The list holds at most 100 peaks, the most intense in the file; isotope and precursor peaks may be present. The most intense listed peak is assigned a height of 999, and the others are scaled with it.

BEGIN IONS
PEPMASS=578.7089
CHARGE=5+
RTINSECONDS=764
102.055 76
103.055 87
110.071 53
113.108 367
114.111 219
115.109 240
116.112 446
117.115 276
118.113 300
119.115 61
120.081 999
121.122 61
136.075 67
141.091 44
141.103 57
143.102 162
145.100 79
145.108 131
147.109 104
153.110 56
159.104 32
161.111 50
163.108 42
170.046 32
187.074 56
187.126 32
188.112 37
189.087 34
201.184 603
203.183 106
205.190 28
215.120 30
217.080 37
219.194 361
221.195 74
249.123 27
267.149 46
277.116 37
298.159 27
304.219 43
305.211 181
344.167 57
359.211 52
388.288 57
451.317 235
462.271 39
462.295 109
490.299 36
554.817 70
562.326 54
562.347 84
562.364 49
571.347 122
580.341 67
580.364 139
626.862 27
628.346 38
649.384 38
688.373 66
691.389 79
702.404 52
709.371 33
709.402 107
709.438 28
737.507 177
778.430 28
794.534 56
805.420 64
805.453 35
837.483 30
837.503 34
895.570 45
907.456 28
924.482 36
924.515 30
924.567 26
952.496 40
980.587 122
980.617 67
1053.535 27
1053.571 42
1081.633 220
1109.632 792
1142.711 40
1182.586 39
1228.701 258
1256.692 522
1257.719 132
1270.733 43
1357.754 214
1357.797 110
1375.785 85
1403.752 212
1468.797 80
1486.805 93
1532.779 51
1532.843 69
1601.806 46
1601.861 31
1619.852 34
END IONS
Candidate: [iTRAQ8plex]-K[iTRAQ8plex]GEGEFFESEK[iTRAQ8plex]EEK[iTRAQ8plex] (prob. 0.99)
Modifications: an iTRAQ 8-plex tag on the N-terminus, an iTRAQ 8-plex tag on K1, an iTRAQ 8-plex tag on K11 and an iTRAQ 8-plex tag on K14
Mass error: -26.3 ppm
Matched intensity: 50%
Cleavages seen: 13 of 13
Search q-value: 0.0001
Neutral mass: 2888.508 Da
Order taken from the database: none
Peaks accounted for: imm E 102.055, reporter ion 113.108, reporter ion 114.111, reporter ion 115.109, reporter ion 116.112, reporter ion 117.115, reporter ion 118.113, reporter ion 119.115, reporter ion 121.122, whole tag 305.211, y1 451.317, b3++ 462.295, y2-H2O 562.347, y4++ 571.347, y2 580.364, y5-H2O++ 626.862, internal SEK[iTRAQ8plex] 649.384, y3-H2O 691.389, b7++ 702.404, y3 709.402, b1 737.507, b2 794.534, a3 895.570, b4 980.587, b5 1109.632, b6 1256.692, y5 1270.733, y6 1357.797, a7 1375.785, b7 1403.752, y7-H2O 1468.797, y7 1486.805, b8 1532.843, b9-H2O 1601.861, b9 1619.852

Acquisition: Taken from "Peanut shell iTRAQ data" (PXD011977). The sample under study is from Arachis hypogaea. Sample details: run type: fraction series; material: shell; extract: high-pH reversed-phase peptide fraction; itraq channels: mixed treatment conditions. Enzyme: trypsin. Data acquired on TripleTOF 5600.